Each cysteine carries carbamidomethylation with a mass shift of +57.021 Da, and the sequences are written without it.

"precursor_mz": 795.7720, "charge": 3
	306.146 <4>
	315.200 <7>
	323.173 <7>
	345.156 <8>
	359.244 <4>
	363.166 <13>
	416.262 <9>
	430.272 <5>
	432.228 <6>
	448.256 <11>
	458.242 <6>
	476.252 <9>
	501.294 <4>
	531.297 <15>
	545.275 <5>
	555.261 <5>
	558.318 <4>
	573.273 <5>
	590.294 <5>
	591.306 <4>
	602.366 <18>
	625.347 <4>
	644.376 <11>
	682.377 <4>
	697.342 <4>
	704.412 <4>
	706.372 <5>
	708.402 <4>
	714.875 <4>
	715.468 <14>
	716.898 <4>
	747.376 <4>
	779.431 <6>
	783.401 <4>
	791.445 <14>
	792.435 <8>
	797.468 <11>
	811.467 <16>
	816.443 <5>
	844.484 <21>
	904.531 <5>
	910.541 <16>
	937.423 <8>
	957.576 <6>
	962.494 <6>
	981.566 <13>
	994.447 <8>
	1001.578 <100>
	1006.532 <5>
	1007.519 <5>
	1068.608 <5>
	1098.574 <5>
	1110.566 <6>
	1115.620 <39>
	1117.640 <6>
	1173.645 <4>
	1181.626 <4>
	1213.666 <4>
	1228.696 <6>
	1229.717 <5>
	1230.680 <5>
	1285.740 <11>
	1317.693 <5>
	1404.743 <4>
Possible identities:
* RVLIVDDVASSGDTLELATALAR (0.99)
PTMs: none
Precursor mass error: +1.3 ppm
Intensity explained: 22%
Bond coverage: 11 of 22
Precursor neutral mass: 2384.294 Da
Order taken from the database: R1-D7, D13-T14, E16-L17, A18-T19, L21-R23
Fragment matches:
359.244	y3
430.272	y4
602.366	y6
844.484	y8
957.576	y9
1173.645	y11
1230.680	y12
1317.693	y13
1404.743	y14
811.467	b7
910.541	b8
981.566	b9
1068.608	b10
714.875	b14++
1213.666	y12-NH3

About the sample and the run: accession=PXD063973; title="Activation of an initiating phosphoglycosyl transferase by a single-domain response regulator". The sample derives from Myxococcus xanthus DK 1622. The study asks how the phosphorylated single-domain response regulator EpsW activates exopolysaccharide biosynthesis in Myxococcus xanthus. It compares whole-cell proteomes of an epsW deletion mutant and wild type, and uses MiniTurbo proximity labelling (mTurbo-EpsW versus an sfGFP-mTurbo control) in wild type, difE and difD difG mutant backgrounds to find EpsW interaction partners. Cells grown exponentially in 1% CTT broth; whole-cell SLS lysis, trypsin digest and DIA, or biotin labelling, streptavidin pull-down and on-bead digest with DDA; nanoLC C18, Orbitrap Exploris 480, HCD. Recorded for this sample: strain: DK1622 background; material: cells. Protease for the digest: trypsin. The peptide ions were fragmented by HCD; the mass spectrometer was Orbitrap Exploris 480.